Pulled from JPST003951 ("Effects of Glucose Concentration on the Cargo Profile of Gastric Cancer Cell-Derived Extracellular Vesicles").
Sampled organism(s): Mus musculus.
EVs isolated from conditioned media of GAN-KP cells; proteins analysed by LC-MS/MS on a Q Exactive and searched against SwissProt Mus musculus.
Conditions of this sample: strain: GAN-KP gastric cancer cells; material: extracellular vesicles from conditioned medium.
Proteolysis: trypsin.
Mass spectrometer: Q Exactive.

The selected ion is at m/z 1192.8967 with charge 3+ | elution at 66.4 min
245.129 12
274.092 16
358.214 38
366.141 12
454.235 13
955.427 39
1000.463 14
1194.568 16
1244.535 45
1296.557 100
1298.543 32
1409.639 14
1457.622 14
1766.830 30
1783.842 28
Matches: {"SDGRDVQLEEDPDLQLPFLLPEDGYSC(cam)DVVR": "60%"}
Measured neutral mass: 3575.668 Da
Annotation:
245.129 12 int(PF)
274.092 16 ?
358.214 38 int(LPF)
366.141 12 ?
454.235 13 ?
955.427 39 y8
1000.463 14 b9
1194.568 16 ?
1244.535 45 b11
1296.557 100 y11
1298.543 32 ?
1409.639 14 y12
1457.622 14 ?
1766.830 30 y15
1783.842 28 ?